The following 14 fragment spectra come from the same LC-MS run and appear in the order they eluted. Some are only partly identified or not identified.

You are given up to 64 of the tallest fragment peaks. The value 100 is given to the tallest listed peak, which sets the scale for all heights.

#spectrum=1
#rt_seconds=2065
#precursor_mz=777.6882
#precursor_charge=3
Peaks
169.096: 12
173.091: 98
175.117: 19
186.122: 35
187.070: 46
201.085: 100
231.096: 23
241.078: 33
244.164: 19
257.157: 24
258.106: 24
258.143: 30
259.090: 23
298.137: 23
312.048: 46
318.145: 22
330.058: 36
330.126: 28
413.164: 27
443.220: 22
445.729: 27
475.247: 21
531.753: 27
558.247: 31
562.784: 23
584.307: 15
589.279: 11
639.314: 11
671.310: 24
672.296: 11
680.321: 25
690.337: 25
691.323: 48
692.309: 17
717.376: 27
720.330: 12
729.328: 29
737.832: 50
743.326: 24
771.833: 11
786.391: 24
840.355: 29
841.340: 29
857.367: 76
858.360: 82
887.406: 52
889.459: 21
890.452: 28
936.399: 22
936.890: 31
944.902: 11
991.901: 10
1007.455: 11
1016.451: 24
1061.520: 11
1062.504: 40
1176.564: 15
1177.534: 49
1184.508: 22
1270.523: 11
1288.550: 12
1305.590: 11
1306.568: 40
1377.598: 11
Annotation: 475.247 (y4); 691.323 (y6 +TD); 890.452 (y8 +AK); 445.729 (y8++); 1062.504 (y10 +GD); 531.753 (y10++); 1177.534 (y11 +D); 1306.568 (y12 +E); 1377.598 (y13 +A); 737.832 (y14++ +P); 944.902 (y18++); 187.070 (b2 +AD); 258.106 (b3 +A); 443.220 (b5 +GK); 558.247 (b6 +D); 743.326 (b8 +AN); 857.367 (b9 +N); 257.157 (y2-H2O); 258.143 (y2-NH3); 1288.550 (y12-H2O); 729.328 (y14-NH3++); 936.399 (b10-H2O); 1007.455 (b11-H2O); 169.096 (int PA); 173.091 (int AE-CO); 186.122 (int GK); 201.085 (int AE); 298.137 (int PAE); 413.164 (int PAED)
First choice: ADAGKDANNPAEDGDAKTDQ[Deamidated]AQK
How sure: moderate
Other candidates: ADAGKDANNPAEDGDAKTDQAQ[Deamidated]K (very low)
The doubt is over which residue is modified.
Observed mass: 2330.043 Da

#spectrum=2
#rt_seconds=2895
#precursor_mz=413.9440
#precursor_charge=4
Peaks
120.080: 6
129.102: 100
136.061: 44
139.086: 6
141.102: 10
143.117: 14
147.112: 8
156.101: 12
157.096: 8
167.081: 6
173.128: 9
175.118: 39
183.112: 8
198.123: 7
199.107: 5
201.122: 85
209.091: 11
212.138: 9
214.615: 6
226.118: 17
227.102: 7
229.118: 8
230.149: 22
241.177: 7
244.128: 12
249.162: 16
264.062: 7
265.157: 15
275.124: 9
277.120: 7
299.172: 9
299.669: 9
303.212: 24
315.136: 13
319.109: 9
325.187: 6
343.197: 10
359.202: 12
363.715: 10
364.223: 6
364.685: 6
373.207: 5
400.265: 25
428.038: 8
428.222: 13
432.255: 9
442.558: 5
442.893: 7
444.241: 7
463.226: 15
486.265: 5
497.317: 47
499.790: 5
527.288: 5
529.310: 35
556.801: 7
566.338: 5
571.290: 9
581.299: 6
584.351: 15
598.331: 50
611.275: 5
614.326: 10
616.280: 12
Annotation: 175.118 (y1 +R); 303.212 (y2 +K); 400.265 (y3 +P); 497.317 (y4 +P); 249.162 (y4++); 584.351 (y5 +S); 229.118 (b2 +DI); 566.338 (y5-H2O); 571.290 (y10-H3PO4++); 611.275 (y10-H2O++); 201.122 (a2)
First choice: DISPS[Phospho]KDNMSPPKR at M+1
How sure: low
Other candidates: DIS[Phospho]PSKDNMSPPKR at M+1 (very low); DISPSKDNMS[Phospho]PPKR at M+1 (very low)
The doubt is over which residue is modified.
Observed mass: 1651.747 Da (M+1 peak)

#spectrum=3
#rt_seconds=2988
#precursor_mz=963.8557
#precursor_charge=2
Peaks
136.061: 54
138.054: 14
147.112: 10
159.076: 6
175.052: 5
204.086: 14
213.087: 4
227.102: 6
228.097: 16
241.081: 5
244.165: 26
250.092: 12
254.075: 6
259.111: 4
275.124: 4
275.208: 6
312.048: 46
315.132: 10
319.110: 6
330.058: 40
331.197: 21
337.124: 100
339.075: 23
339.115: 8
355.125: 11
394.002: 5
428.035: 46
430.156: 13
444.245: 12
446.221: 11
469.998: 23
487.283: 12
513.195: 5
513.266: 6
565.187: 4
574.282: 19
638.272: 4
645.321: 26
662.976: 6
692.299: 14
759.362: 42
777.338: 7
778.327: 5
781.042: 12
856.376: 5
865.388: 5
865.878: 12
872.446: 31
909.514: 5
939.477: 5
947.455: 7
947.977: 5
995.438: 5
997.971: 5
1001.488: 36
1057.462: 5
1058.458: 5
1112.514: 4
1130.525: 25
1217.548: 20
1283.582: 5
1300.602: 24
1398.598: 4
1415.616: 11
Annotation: 147.112 (y1 +K); 244.165 (y2 +P); 331.197 (y3 +S); 446.221 (y4 +D); 574.282 (y5 +Q); 645.321 (y6 +A); 759.362 (y7 +N); 872.446 (y8 +L); 1001.488 (y9 +E); 1130.525 (y10 +E); 1217.548 (y11 +S); 1398.598 (y12 +T[Phospho]); 159.076 (b2 +SA); 1112.514 (y10-H2O); 1300.602 (y12-H3PO4); 1415.616 (y13-H3PO4); 228.097 (b3-H3PO4); 315.132 (b4-H3PO4); 430.156 (b5-H3PO4)
First choice: SAS[Phospho]SDT[Phospho]SEELNAQDSPK at M+1
How sure: low
Other candidates: SASS[Phospho]DT[Phospho]SEELNAQDSPK at M+1 (very low); S[Phospho]ASSDT[Phospho]SEELNAQDSPK at M+1 (very low); SAS[Phospho]SDTS[Phospho]EELNAQDSPK at M+1 (very low)
The doubt is over which residue is modified.
Observed mass: 1925.697 Da (M+1 peak)

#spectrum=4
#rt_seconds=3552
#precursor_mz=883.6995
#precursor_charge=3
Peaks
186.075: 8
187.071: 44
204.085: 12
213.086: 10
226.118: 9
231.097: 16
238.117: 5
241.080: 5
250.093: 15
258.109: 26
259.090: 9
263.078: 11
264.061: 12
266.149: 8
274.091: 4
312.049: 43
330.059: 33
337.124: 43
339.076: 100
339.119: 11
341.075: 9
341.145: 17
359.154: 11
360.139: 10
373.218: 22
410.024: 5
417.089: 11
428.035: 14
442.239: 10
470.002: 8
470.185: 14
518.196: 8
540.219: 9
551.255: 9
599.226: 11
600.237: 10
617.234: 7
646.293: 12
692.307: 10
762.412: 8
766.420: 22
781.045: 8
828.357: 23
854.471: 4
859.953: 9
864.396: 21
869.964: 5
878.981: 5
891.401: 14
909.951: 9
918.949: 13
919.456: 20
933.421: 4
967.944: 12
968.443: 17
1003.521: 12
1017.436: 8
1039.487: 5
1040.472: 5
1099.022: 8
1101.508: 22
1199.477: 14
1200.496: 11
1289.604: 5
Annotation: 373.218 (y3 +PTR); 540.219 (y4 +S[Phospho]); 864.396 (y7 +PVQ); 1199.477 (y10 +PAS[Phospho]); 600.237 (y10++); 187.071 (b2 +DA); 258.109 (b3 +A); 359.154 (b4 +T); 617.234 (b6 +EE); 442.239 (y4-H3PO4); 766.420 (y7-H3PO4); 933.421 (y8-H3PO4); 1101.508 (y10-H3PO4); 551.255 (y10-H3PO4++); 1289.604 (y12-H3PO4); 967.944 (y18-H3PO4++); 341.145 (b4-H2O); 470.185 (b5-H2O); 599.226 (b6-H2O); 360.139 (int TEE); 518.196 (int PGS[Phospho]PV); 646.293 (int PGS[Phospho]PVK); 968.443 (y18-H3PO4++ M+1)
First choice: DAATEEPGS[Phospho]PVKSTPAS[Phospho]PVQS[Phospho]PTR
How sure: low
Other candidates: DAATEEPGSPVKST[Phospho]PAS[Phospho]PVQS[Phospho]PTR (very low); DAATEEPGSPVKS[Phospho]TPAS[Phospho]PVQS[Phospho]PTR (very low)
The doubt is over which residue is modified.
Observed mass: 2648.077 Da

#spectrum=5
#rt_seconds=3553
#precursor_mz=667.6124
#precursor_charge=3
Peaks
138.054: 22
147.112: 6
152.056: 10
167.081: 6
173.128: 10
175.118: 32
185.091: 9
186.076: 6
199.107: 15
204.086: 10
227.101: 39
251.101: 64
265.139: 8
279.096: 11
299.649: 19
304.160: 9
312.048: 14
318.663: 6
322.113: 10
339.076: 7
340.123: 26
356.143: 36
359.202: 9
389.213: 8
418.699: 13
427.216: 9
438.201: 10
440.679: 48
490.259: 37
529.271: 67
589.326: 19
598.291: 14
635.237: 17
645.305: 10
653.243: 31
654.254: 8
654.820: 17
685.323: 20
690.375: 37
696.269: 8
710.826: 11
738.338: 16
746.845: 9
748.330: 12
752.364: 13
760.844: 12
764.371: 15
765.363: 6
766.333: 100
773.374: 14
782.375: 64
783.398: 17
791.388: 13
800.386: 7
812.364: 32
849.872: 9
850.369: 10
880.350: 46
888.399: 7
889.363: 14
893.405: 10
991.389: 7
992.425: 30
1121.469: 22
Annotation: 175.118 (y1 +R); 304.160 (y2 +E); 529.271 (y4 +PQ); 265.139 (y4++); 696.269 (y5 +S[Phospho]); 880.350 (y7 +PS); 440.679 (y7++); 340.123 (b3 +SDH); 653.243 (b6 +PSE); 766.333 (b7 +L); 992.425 (b9 +PE); 1121.469 (b10 +E); 598.291 (y5-H3PO4); 299.649 (y5-H3PO4++); 685.323 (y6-H3PO4); 782.375 (y7-H3PO4); 991.389 (y8-H2O); 322.113 (b3-H2O); 635.237 (b6-H2O); 748.330 (b7-H2O); 738.338 (a7); 167.081 (int PS-H2O); 185.091 (int PS); 199.107 (int PE-CO); 227.101 (int PE); 356.143 (int PEE); 427.216 (int PSEL)
First choice: SDHPSELPEEPSS[Phospho]PQER
How sure: very high
Molecular formula: C79H122N23O36P | Mass error: -0.3 ppm | Observed mass: 1999.815 Da | Residues whose order the peaks leave open: S1-H3, P4-E6, P8-E9, P11-S12, P14-Q15

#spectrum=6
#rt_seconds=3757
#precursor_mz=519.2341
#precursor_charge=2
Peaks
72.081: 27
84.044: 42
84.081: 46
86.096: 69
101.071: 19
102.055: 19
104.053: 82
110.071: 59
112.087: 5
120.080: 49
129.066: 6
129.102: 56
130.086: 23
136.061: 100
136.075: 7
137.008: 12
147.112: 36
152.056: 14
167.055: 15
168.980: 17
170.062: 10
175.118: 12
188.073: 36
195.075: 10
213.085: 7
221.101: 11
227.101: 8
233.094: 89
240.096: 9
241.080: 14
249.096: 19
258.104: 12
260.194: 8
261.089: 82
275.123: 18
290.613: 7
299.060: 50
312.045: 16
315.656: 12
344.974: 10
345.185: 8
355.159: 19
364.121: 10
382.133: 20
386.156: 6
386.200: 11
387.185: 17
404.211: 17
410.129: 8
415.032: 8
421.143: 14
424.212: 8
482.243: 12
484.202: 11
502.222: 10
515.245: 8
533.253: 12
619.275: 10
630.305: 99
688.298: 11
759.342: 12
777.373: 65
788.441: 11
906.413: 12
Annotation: 147.112 (y1 +K); 404.211 (y3 +QQ[Deamidated]); 533.253 (y4 +E); 630.305 (y5 +P); 315.656 (y5++); 777.373 (y6 +F); 906.413 (y7 +E); 261.089 (b2 +ME); 129.102 (y1-H2O); 130.086 (y1-NH3); 386.200 (y3-H2O); 387.185 (y3-NH3); 515.245 (y4-H2O); 233.094 (a2); 355.159 (int PEQ); 484.202 (int PEQQ[Deamidated]); 84.044 (E-H2O immonium); 84.081 (K-NH3 immonium); 101.071 (Q immonium); 102.055 (E immonium); 104.053 (M immonium); 120.080 (F immonium)
First choice: MEFPEQQ[Deamidated]K
How sure: high
Other candidates: MEFPEQ[Deamidated]QK (very low)
The doubt is over which residue is modified.
Molecular formula: C45H68N10O16S | Mass error: +0.1 ppm | Observed mass: 1036.454 Da | Residues whose order the peaks leave open: Q6-Q7

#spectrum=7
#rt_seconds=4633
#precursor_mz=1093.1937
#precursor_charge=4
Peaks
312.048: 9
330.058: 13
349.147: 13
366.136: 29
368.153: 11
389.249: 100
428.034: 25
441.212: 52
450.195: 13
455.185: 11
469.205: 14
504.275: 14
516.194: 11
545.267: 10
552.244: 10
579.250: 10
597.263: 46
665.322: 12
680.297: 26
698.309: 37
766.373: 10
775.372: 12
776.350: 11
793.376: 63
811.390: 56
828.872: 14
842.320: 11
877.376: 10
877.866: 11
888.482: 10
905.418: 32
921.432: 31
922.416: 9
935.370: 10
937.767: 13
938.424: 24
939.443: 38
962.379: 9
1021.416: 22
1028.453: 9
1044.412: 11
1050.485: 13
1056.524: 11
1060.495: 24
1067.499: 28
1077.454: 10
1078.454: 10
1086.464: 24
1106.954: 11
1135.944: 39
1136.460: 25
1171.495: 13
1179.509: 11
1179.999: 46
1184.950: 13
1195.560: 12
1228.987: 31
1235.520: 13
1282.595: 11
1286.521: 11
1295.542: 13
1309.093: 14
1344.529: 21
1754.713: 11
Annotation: 389.249 (y4); 504.275 (y5 +D); 888.482 (y8 +RVE); 469.205 (b4); 597.263 (b5 +Q); 698.309 (b6 +T); 811.390 (b7 +I); 939.443 (b8 +Q); 1067.499 (b9 +Q); 1195.560 (b10 +Q); 1282.595 (b11 +S); 1754.713 (y16-H3PO4); 877.866 (y16-H3PO4++); 935.370 (y17-H3PO4++); 1021.416 (y19-H3PO4++); 1106.954 (y21-H3PO4++); 579.250 (b5-H2O); 680.297 (b6-H2O); 793.376 (b7-H2O); 921.432 (b8-H2O); 922.416 (b8-NH3); 1050.485 (b9-NH3); 441.212 (a4); 349.147 (int GYQ); 450.195 (int TGYQ)
First choice: FTGYQTIQQQSSSETEGEGGNTADAS[Phospho]S[Phospho]EEEGDRVEDGKGK at M+1
How sure: high
Molecular formula: C169H264N50O82P2 | Observed mass: 4368.746 Da (M+1 peak) | Residues whose order the peaks leave open: F1-Y4, S12-D32, R33-E35, G37-K40

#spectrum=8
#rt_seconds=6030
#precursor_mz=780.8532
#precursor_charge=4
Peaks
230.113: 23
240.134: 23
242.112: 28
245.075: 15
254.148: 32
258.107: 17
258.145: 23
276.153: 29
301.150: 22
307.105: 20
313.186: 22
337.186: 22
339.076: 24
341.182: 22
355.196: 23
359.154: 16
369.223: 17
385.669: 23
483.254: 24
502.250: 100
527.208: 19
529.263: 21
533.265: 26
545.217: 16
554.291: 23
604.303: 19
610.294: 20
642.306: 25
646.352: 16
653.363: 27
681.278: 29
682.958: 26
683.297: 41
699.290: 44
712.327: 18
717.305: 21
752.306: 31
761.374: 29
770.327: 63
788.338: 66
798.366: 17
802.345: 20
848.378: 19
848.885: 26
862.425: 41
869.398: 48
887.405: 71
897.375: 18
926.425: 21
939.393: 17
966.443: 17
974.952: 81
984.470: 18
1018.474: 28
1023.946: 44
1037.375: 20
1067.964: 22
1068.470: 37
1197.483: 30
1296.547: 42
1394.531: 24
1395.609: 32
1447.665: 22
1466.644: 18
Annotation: 276.153 (y2 +EK); 502.250 (y4 +PE); 1037.375 (y8); 1394.531 (y11 +VEE); 897.375 (y15++); 1023.946 (y18++ +PGV); 682.958 (y18+++); 230.113 (b3 +ASA); 359.154 (b4 +E); 545.217 (b6 +GE); 717.305 (b8 +AT); 788.338 (b9 +A); 887.405 (b10 +V); 258.145 (y2-H2O); 642.306 (y6-H3PO4); 802.345 (y7-H3PO4); 939.393 (y8-H3PO4); 1197.483 (y10-H3PO4); 1296.547 (y11-H3PO4); 1395.609 (y12-H3PO4); 1466.644 (y13-H3PO4); 848.378 (y15-H3PO4++); 926.425 (y17-H3PO4++); 974.952 (y18-H3PO4++); 1018.474 (y19-H3PO4++); 527.208 (b6-H2O); 699.290 (b8-H2O); 770.327 (b9-H2O); 869.398 (b10-H2O); 242.112 (int SPG); 254.148 (int PGV); 258.107 (int AEG); 301.150 (int TQA); 341.182 (int VSPG); 355.196 (int PGVT); 483.254 (int PGVTQ); 554.291 (int PGVTQA); 683.297 (y18+++ M+1); 848.885 (y15-H3PO4++ M+1)
First choice: ASAEGEATAVVSPGVTQAVVEEHC[Carbamidomethyl]AS[Phospho]PEEK at M+1
How sure: very high
Molecular formula: C126H204N35O53PS | Observed mass: 3119.384 Da (M+1 peak) | Residues whose order the peaks leave open: A1-A3, G5-E6, A7-T8, V11-S12, P13-V15, T16-V19, V20-E22, H23-S26, P27-E28, E29-K30

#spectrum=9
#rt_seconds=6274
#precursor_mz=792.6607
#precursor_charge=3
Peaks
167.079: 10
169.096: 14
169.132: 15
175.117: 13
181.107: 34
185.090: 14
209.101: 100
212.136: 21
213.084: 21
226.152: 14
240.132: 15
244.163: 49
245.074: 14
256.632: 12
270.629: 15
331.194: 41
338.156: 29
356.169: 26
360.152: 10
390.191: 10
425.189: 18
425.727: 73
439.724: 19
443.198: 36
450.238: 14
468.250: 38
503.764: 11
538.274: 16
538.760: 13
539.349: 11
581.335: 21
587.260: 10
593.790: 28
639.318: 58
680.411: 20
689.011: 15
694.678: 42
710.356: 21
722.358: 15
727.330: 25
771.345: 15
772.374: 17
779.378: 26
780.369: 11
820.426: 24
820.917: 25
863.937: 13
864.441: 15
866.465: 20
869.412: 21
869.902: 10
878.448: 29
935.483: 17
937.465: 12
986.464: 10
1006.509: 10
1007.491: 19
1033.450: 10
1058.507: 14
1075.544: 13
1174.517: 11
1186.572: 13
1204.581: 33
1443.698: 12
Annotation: 244.163 (y2 +PK); 331.194 (y3 +S); 468.250 (y4 +H); 581.335 (y5 +L); 866.465 (y8 +GEV); 209.101 (b2 +HA); 356.169 (b3 +F); 443.198 (b4 +S); 270.629 (b5++ +P); 639.318 (b6 +V); 710.356 (b7 +A); 226.152 (y2-H2O); 450.238 (y4-H2O); 935.483 (y9-H3PO4); 503.764 (y10-H3PO4++); 587.260 (y11-H3PO4++); 338.156 (b3-H2O); 425.189 (b4-H2O); 779.378 (b8-H3PO4); 390.191 (b8-H3PO4++); 878.448 (b9-H3PO4); 439.724 (b9-H3PO4++); 1007.491 (b10-H3PO4); 181.107 (a2); 167.079 (int SP-H2O); 185.090 (int SP)
First choice: HAFSPVAS[Phospho]VES[Phospho]AS[Phospho]GEVLHSPK
How sure: very high
Molecular formula: C94H149N26O40P3 | Mass error: -1.5 ppm | Observed mass: 2374.960 Da | Residues whose order the peaks leave open: H1-A2, S8-S13, G14-V16, P20-K21

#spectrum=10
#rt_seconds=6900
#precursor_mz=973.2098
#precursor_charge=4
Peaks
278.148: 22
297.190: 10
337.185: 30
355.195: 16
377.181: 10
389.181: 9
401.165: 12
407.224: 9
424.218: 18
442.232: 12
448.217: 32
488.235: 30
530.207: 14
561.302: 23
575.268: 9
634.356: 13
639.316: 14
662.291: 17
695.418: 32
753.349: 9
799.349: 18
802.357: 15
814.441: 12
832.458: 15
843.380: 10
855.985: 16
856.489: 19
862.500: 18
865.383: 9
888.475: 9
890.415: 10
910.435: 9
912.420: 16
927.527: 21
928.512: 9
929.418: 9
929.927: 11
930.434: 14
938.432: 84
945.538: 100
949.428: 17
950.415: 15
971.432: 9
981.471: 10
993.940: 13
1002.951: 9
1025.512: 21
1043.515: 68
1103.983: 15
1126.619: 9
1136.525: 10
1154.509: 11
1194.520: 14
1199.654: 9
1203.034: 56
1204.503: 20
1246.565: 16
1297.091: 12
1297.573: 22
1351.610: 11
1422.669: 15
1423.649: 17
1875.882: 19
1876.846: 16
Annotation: 488.235 (y4); 575.268 (y5 +S); 662.291 (y6 +S); 799.349 (y7 +H); 1136.525 (y10 +SHL); 1351.610 (y12 +SQ); 1422.669 (y13 +A); 1875.882 (y17); 938.432 (y17++); 1002.951 (y18++ +E); 1103.983 (y20++ +SD); 1154.509 (y21++ +T); 1203.034 (y22++ +P); 802.357 (y22+++); 1246.565 (y23++ +S); 1297.091 (y24++ +T); 1423.649 (y27++ +PGV); 949.428 (y27+++); 930.434 (b8); 1043.515 (b9 +I); 448.217 (y8-NH3++); 929.418 (y17-H2O++); 929.927 (y17-NH3++); 993.940 (y18-H2O++); 1194.520 (y22-NH3++); 278.148 (b3-H3PO4); 634.356 (b6-H3PO4); 832.458 (b8-H3PO4); 912.420 (b8-H2O); 945.538 (b9-H3PO4); 1025.512 (b9-H2O); 355.195 (int PGVT); 401.165 (int PTSD); 442.232 (int PGVTS); 530.207 (int PTSDE)
First choice: T[Phospho]PPKDLPTIPGVTSPTSDEPPMQASQSHLHSSPEDK at M+1
How sure: very high
Molecular formula: C163H259N44O62PS | Observed mass: 3888.810 Da (M+1 peak) | Residues whose order the peaks leave open: T1-T8, P10-V12, S17-D18, P20-Q23, S25-Q26, S27-L29, P33-K36

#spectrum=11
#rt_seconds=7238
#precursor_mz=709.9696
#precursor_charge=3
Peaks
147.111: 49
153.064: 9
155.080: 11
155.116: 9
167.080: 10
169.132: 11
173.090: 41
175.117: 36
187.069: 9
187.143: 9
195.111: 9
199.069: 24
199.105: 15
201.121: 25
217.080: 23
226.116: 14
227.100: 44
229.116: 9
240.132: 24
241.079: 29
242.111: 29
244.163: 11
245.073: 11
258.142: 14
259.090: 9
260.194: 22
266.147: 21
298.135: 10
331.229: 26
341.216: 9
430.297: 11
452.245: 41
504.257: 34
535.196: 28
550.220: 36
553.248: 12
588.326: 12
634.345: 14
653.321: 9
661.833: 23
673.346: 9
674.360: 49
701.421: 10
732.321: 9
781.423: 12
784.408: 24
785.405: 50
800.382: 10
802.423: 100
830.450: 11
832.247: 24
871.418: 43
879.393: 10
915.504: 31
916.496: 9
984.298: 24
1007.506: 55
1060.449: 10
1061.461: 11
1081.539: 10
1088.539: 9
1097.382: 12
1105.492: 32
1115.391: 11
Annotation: 147.111 (y1 +K); 260.194 (y2 +L); 331.229 (y3 +A); 430.297 (y4 +V); 674.360 (y6 +DE); 802.423 (y7 +Q); 915.504 (y8 +I); 258.142 (b2 +KE); 832.247 (b6); 784.408 (y7-H2O); 240.132 (b2-H2O); 1115.391 (b9-H3PO4)
First choice: KET[Phospho]S[Phospho]PETS[Phospho]LIQDEVALK
How sure: low
Other candidates: KET[Phospho]S[Phospho]PET[Phospho]SLIQDEVALK (very low); KETS[Phospho]PET[Phospho]S[Phospho]LIQDEVALK (very low)
The doubt is over which residue is modified.
Observed mass: 2126.887 Da

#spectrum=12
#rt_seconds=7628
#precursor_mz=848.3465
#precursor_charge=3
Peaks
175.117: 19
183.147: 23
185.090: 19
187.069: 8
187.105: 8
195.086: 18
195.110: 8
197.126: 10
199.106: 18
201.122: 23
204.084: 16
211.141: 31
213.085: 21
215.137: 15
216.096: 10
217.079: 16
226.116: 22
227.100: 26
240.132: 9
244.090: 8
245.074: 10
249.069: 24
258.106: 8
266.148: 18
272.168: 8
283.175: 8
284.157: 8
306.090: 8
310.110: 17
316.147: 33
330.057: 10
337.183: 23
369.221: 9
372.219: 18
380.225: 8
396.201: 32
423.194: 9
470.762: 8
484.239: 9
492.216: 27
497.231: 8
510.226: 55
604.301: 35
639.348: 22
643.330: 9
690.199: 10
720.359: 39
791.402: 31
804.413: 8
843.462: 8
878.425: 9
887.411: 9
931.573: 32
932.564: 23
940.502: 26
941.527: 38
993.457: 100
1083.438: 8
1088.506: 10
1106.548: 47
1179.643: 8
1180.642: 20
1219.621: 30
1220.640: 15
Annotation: 249.069 (y2 +DD); 306.090 (y3 +G); 195.086 (b2 +GH); 310.110 (b3 +D); 423.194 (b4 +L); 510.226 (b5 +S); 720.359 (b7 +PL); 791.402 (b8 +A); 396.201 (b8++); 878.425 (b9 +S); 993.457 (b10 +D); 497.231 (b10++); 1106.548 (b11 +I); 1219.621 (b12 +L); 492.216 (b5-H2O); 316.147 (int DLS); 484.239 (int PLASD)
First choice: GHDLSPLASDILTNTS[Phospho]GSM[Oxidation]DEGDD
How sure: very low
Other candidates: GHDLSPLASDILTNTSGS[Phospho]M[Oxidation]DEGDD (very low); GHDLSPLASDILTNT[Phospho]SGSM[Oxidation]DEGDD (very low); GHDLSPLASDILT[Phospho]NTSGSM[Oxidation]DEGDD (very low)
The doubt is over which residue is modified.
Observed mass: 2542.018 Da

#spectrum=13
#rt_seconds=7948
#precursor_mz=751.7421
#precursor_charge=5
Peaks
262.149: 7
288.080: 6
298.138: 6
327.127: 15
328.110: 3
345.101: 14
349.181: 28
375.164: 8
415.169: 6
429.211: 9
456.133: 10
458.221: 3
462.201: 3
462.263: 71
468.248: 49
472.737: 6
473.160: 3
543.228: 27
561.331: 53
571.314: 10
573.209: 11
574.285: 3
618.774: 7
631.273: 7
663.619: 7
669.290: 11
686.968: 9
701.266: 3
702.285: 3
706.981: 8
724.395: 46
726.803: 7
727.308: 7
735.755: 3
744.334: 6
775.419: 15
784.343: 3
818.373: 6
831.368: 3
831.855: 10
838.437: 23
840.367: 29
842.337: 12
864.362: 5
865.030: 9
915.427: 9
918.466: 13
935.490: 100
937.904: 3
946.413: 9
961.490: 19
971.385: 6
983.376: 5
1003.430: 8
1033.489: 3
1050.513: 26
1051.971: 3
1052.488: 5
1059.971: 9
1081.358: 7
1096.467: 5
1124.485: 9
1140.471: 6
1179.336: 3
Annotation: 262.149 (y2 +SR); 349.181 (y3 +S); 462.263 (y4 +L); 561.331 (y5 +V); 724.395 (y6 +Y); 838.437 (y7 +N); 935.490 (y8 +P); 468.248 (y8++); 1050.513 (y9 +D); 818.373 (y15++); 415.169 (b4); 543.228 (b5 +Q); 727.308 (b7 +PS); 842.337 (b8 +D); 971.385 (b9 +E); 618.774 (b11++ +HK); 669.290 (b12++ +T); 726.803 (b13++ +D); 840.367 (b15++ +LN); 946.413 (b17++ +PD); 631.273 (b17+++); 1003.430 (b18++ +N); 1059.971 (b19++ +L); 706.981 (b19+++); 864.362 (b24+++); 918.466 (y8-NH3); 1033.489 (y9-NH3); 831.368 (b15-H2O++); 831.855 (b15-NH3++); 937.904 (b17-NH3++); 288.080 (int GDD); 327.127 (int NPD); 345.101 (int GGDD); 375.164 (int PNY)
First choice: HGGYQPSDEHKTDLNPDNLQGGDDLDPNYVLSSR at M+1
How sure: low
Other candidates: HGGYQPSDEHKTDLNPDNLQ[Deamidated]GGDDLDPNYVLSSR (very low)
A deamidated peptide is hard to tell from a heavier isotope of the unmodified one.
Observed mass: 3753.674 Da (M+1 peak)

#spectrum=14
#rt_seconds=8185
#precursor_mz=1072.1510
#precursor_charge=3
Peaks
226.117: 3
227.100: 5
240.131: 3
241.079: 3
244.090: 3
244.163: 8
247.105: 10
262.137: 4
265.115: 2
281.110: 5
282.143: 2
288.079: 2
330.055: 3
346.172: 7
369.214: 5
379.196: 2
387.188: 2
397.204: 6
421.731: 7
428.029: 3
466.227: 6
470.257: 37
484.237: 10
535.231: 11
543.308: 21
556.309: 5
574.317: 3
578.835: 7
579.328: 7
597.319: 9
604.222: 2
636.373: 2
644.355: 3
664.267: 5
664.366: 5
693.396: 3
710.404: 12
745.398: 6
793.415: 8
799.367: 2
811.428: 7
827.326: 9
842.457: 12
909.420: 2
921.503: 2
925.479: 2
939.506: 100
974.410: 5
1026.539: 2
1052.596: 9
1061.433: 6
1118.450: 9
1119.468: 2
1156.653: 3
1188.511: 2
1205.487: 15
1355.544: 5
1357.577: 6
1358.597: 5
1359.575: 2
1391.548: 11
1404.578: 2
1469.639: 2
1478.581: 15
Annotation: 543.308 (y5); 644.355 (y6 +T); 745.398 (y7 +T); 842.457 (y8 +P); 421.731 (y8++); 939.506 (y9 +P); 470.257 (y9++); 1052.596 (y10 +L); 369.214 (b4); 484.237 (b5 +D); 597.319 (b6 +I); 710.404 (b7 +L); 1026.539 (b10 +TNT); 921.503 (y9-H2O); 974.410 (y18-NH3++); 1357.577 (y25-NH3++); 466.227 (b5-H2O); 288.079 (int GDD); 397.204 (int PPTT)
First choice: PLASDILTNTS[Phospho]GSMDEGDDYLPPTTPAVEK
How sure: low
Other candidates: PLASDILTNTSGS[Phospho]MDEGDDYLPPTTPAVEK (very low); PLASDILTNTSGSMDEGDDY[Phospho]LPPTTPAVEK (very low)
The doubt is over which residue is modified.
Observed mass: 3213.431 Da

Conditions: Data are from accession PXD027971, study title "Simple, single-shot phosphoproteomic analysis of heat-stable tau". Species in the dataset: Macaca mulatta and Rattus norvegicus. Heat-stable (boiled, high salt, beta-mercaptoethanol) brain lysate; DTT or TCEP reduction, iodoacetamide alkylation, trypsin digestion, C18 desalting; total or TiO2-enriched phosphopeptides; nanoAcquity C18 140 min gradient, Q Exactive Plus, top-20 DDA HCD. For digestion, trypsin was used.